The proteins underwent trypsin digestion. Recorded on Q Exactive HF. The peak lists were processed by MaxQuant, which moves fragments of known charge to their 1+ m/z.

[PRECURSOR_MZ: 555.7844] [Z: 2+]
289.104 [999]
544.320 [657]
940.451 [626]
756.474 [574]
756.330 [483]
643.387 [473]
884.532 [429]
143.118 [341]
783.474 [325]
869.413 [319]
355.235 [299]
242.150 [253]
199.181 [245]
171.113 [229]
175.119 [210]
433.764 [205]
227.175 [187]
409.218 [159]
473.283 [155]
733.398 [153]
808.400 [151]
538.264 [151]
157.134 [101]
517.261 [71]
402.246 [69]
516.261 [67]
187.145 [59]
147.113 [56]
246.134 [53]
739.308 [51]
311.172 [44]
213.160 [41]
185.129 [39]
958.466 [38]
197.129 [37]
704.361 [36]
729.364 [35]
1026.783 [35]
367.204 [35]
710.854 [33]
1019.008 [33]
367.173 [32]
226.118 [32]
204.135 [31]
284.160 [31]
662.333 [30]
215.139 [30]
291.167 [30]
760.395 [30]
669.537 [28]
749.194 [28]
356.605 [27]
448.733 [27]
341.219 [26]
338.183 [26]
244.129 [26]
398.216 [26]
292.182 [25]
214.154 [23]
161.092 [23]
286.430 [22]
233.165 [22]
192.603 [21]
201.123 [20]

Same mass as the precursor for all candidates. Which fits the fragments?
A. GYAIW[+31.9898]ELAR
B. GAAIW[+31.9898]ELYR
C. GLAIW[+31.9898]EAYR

(C)

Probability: 0.90
Interpreted peaks: 940.451: y7+; 756.330: y5+; 143.118: a2+; 869.413: y6+; 355.235: b4+; 242.150: b3+; 171.113: b2+; 175.119: y1+; 409.218: y3+; 538.264: y4+; 739.308: y5-NH3+; 338.183: y2+; 214.154: a3+